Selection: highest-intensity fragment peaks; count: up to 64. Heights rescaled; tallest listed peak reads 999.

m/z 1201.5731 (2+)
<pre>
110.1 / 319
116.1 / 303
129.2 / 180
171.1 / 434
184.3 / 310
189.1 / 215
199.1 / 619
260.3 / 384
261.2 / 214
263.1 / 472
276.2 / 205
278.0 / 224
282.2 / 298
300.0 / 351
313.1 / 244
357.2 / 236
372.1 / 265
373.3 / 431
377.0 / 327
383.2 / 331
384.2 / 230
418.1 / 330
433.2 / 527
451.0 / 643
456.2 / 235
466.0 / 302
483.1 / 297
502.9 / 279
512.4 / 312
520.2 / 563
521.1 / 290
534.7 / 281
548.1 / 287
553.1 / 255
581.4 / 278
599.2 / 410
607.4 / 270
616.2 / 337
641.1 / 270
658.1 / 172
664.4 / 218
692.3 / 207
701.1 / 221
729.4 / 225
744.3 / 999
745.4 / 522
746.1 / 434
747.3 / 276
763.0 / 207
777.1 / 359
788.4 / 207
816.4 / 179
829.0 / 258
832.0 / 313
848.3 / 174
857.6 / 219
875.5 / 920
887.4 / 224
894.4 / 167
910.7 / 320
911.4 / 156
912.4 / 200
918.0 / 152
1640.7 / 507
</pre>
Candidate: STM[Oxidation]DNPTTTQYASLMHSFILK - highly likely
Calculated monoisotopic mass: 2401.1294 Da
Mass error: +0.9 ppm
Explained intensity: 39%
Precursor neutral mass: 2401.132 Da
Peaks accounted for:
ion	m/z
imm(H)	110.1
y(1)-H2O	129.2
b(2)-H2O	171.1
b(2)	189.1
y(2)	260.3
y(3)	373.3
b(4)-H2O	433.2
b(4)	451.0
y(4)	520.2
b(5)-NH3	548.1
y(5)	607.4
y(6)	744.3
y(6) iso1	745.4
b(7)-NH3	746.1
b(7)	763.0
y(7)-H2O	857.6
y(7)	875.5
b(15)-H2O	1640.7

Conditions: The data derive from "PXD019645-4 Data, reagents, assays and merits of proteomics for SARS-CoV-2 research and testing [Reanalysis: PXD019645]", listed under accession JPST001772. Enzyme used for proteolysis: trypsin. Instrument used: Orbitrap Fusion Lumos. Fragment tolerance: 0.5 m/z.